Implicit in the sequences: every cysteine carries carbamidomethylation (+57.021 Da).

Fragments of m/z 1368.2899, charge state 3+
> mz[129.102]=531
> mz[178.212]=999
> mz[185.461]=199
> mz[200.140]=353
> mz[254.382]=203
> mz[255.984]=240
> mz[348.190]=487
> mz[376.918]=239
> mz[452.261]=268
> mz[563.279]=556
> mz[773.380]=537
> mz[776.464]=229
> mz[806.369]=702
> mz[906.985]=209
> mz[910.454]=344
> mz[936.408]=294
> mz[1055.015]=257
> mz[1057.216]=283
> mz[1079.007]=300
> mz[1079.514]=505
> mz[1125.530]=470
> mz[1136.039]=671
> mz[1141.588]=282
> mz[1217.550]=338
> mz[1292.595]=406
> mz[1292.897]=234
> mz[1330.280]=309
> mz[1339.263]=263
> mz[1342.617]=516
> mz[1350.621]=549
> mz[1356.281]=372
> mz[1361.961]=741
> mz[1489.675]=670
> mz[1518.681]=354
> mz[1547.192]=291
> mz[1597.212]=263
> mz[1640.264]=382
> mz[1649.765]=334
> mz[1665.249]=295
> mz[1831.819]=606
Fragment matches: none
Candidate: none found
Observed mass: 4101.848 Da

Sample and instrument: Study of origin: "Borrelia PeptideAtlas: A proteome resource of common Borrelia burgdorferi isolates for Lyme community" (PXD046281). Sampled organism(s): Borreliella burgdorferi. Recorded for this sample: run type: fraction series; strain: B31-5A4; extract: total proteome, high pH reversed-phase fractionation; fraction: fraction 10.